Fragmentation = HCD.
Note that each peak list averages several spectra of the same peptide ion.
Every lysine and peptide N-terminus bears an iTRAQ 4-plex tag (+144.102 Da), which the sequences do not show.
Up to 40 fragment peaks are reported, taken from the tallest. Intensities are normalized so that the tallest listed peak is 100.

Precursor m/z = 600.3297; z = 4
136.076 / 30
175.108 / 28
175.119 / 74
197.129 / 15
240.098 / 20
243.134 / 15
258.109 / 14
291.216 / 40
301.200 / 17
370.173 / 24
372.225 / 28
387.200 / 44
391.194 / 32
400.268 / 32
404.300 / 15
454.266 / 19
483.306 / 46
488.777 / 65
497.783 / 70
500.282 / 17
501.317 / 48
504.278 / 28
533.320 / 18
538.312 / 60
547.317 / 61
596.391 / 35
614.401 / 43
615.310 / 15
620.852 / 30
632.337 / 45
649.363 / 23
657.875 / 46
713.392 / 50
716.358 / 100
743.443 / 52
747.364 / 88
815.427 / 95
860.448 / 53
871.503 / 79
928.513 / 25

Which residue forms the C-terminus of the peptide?
Arginine, symbol R.

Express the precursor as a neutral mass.
Using (m/z − 1.00728) × 4, the mass is 2397.290 Da.

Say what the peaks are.
mz,ion
175.12,y1 +R
391.19,y3 +TD
504.28,y4 +I
632.34,y5 +Q
747.36,y6 +D
860.45,y7 +L
454.27,b5++
497.78,b6++ +S
547.32,b7++ +V
620.85,b8++ +F
649.36,b9++ +G
713.39,b10++ +Q
615.31,y5-NH3
488.78,b6-H2O++
538.31,b7-H2O++

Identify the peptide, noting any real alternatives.
KFNQTSVFGQILDQITDR - confident, 99%

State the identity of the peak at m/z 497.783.
Peak m/z 497.783 -> b6++: the first 6 residues (KFNQTS), charge 2+.

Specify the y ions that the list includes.
y1, y3, y4, y5, y6 and y7.